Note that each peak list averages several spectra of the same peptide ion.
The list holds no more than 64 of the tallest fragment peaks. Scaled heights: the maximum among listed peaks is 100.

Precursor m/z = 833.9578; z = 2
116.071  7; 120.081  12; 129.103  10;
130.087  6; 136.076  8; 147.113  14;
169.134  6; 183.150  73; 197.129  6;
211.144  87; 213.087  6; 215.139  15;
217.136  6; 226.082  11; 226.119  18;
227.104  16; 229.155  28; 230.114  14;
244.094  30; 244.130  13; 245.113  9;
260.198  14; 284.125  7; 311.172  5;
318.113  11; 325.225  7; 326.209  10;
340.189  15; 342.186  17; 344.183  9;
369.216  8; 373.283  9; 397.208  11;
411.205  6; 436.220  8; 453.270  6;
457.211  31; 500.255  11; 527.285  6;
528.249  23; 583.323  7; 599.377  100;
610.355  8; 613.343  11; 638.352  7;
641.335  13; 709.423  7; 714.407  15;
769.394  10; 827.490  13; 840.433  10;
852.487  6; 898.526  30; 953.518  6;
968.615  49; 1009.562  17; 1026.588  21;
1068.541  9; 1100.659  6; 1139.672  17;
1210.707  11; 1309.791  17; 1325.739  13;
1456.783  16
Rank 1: PLMDALQAIDPELLK, probability 99%
Chemical formula: C75H127N17O23S
Explained intensity: 65%
Backbone bonds with an ion: 12 of 14
Annotated peaks: 147.113 is y_1; 260.198 is y_2; 373.283 is y_3; 599.377 is y_5; 714.407 is y_6; 827.490 is y_7; 898.526 is y_8; 1026.588 is y_9; 1139.672 is y_10; 1210.707 is y_11; 1325.739 is y_12; 1456.783 is y_13; 211.144 is b_2; 342.186 is b_3; 457.211 is b_4; 528.249 is b_5; 641.335 is b_6; 769.394 is b_7; 840.433 is b_8; 953.518 is b_9; 1068.541 is b_10; 129.103 is y_1-H2O; 130.087 is y_1-NH3; 1009.562 is y_9-NH3; 183.150 is a_2; 500.255 is a_5; 613.343 is a_6; 213.087 is int(DP); 227.104 is int(PE); 318.113 is int(MDA); 340.189 is int(PEL); 397.208 is int(AIDP); 453.270 is int(PELL)

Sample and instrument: Source organism: Escherichia coli. The experiment used HCD for fragmentation.